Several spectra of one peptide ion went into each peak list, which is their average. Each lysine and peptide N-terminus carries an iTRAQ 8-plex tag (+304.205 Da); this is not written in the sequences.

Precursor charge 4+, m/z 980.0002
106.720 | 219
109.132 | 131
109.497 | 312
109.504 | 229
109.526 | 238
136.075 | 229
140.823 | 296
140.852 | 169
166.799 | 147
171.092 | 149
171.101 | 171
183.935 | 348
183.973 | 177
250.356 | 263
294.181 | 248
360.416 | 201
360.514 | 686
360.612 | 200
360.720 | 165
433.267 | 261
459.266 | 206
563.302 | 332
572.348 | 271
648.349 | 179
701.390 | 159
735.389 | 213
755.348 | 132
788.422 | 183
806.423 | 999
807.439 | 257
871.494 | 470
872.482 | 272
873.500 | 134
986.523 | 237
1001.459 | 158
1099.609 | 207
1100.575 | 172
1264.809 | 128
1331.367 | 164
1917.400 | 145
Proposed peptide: QSQSAPLTVEEQIMTIYTGTN[+0.9840]GYLDGLEIGQVR, probability 0.75; else QSQSAPLTVEEQ[+0.9840]IMTIYTGTNGYLDGLEIGQVR, probability 0.15
Positional isomers that this scan does not fully resolve.
Protein match: ATP synthase subunit alpha, chloroplastic (atpA, P56757); Organism: Arabidopsis thaliana
Peaks accounted for (first sequence): 459.266 [y4] | 572.348 [y5] | 701.390 [y6] | 871.494 [y8] | 986.523 [y9] | 1099.609 [y10] | 433.267 [b1] | 648.349 [b3] | 735.389 [b4] | 806.423 [b5] | 788.422 [b5-H2O] | 1100.575 [b8-NH3] | 136.075 [imm(Y)] | 807.439 [b5 iso1]

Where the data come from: The sample was sourced from Arabidopsis thaliana. The fragmentation method was HCD.